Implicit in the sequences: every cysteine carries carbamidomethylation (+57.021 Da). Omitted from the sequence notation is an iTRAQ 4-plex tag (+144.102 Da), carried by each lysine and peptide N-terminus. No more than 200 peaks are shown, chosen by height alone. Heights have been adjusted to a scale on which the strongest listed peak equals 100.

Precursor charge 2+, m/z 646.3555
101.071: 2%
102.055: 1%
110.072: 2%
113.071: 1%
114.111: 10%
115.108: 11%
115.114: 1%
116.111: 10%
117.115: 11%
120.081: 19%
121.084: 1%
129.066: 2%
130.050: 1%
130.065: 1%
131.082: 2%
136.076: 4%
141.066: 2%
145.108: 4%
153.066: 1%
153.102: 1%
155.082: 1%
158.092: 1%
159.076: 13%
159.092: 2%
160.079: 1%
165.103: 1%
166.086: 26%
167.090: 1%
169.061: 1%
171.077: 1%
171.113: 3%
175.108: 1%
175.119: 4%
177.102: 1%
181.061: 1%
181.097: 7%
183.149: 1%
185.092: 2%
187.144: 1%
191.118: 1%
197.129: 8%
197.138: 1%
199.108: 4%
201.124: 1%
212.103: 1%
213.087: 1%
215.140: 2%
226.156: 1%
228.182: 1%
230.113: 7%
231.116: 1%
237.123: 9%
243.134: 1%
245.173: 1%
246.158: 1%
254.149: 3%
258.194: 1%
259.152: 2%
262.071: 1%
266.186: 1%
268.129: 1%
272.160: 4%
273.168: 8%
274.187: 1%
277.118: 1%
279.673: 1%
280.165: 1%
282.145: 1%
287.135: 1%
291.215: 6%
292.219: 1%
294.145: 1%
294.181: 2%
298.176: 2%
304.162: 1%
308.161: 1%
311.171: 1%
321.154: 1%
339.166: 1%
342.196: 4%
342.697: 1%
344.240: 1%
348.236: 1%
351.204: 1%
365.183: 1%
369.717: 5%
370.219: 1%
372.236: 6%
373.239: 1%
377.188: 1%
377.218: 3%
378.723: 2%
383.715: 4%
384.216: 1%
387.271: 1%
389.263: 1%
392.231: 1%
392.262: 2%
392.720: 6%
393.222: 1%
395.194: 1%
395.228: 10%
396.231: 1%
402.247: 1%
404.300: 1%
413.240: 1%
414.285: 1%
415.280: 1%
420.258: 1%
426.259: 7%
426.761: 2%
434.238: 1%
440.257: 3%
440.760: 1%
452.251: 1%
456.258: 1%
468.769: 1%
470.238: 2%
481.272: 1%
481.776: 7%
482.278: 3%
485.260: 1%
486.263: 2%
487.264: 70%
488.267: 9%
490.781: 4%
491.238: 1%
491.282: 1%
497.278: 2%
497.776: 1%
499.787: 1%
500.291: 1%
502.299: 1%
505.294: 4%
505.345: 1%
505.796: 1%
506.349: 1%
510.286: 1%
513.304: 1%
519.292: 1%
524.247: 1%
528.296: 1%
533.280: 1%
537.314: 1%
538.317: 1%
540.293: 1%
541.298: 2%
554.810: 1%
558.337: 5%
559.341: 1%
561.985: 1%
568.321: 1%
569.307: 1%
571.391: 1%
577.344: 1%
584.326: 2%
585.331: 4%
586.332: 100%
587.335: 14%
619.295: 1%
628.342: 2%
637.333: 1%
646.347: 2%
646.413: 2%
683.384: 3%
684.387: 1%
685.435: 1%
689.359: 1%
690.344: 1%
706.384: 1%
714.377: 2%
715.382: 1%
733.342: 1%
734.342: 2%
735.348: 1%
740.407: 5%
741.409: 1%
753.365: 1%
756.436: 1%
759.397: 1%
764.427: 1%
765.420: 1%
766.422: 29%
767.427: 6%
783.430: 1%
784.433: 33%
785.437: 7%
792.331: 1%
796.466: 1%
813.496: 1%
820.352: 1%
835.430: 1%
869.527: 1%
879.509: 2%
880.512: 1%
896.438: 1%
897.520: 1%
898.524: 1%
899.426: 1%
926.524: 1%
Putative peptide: QVDVPTLTGAF - 99%
Modifications: only the fixed ones
Chemical formula: C56[13C]3H94N13[15N]O18
Theoretical neutral mass: 1290.6942 Da
Error: +1.8 ppm
Cleavages seen: 10 of 10
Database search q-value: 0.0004
From protein: ATP synthase F(1) complex subunit delta, mitochondrial (Atp5f1d, Q9D3D9)
Residues: 57-67
Taxon: Mus musculus
Neutral mass: 1290.696 Da
Specificity: one end was not made by the enzyme
Order taken from the database: none
Peak annotations: 101.071 (Q immonium) | 114.111 (reporter ion) | 115.108 (reporter ion) | 115.114 (reporter ion) | 116.111 (reporter ion) | 117.115 (reporter ion) | 120.081 (F immonium) | 121.084 (F immonium M+1) | 129.066 (internal GA) | 131.082 (internal TG-CO) | 141.066 (internal TG-H2O) | 145.108 (whole tag) | 159.076 (internal TG) | 160.079 (internal TG M+1) | 166.086 (y1) | 167.090 (y1 M+1) | 171.113 (internal PT-CO) | 181.097 (internal PT-H2O) | 187.144 (internal TL-CO) | 197.129 (internal VP) | 199.108 (internal PT) | 212.103 (internal TGA-H2O) | 215.140 (internal TL) | 230.113 (internal TGA) | 231.116 (internal TGA M+1) | 237.123 (y2) | 245.173 (a1) | 254.149 (internal LTG-H2O) | 272.160 (internal LTG) | 273.168 (b1) | 280.165 (internal VPT-H2O) | 294.145 (y3) | 298.176 (internal VPT) | 344.240 (a2) | 372.236 (b2) | 373.239 (b2 M+1) | 395.194 (y4) | 413.240 (internal PTLT) | 470.238 (b3-NH3) | 487.264 (b3) | 488.267 (b3 M+1) | 541.298 (internal PTLTGA) | 558.337 (a4) | 559.341 (a4 M+1) | 568.321 (b4-H2O) | 569.307 (b4-NH3) | 586.332 (b4) | 587.335 (b4 M+1) | 683.384 (b5) | 684.387 (b5 M+1) | 706.384 (y7) | 756.436 (a6) | 766.422 (b6-H2O) | 767.427 (b6-H2O M+1) | 784.433 (b6) | 785.437 (b6 M+1) | 869.527 (a7) | 879.509 (b7-H2O) | 880.512 (b7-H2O M+1) | 897.520 (b7) | 898.524 (b7 M+1)

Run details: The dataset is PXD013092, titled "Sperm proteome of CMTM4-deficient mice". The sample was prepared from Mus musculus. Conditions of this sample: material: sperm; itraq mix: Cmtm4 knockout and wild type. The protein sample was treated with trypsin for digestion. Source instrument: Q Exactive.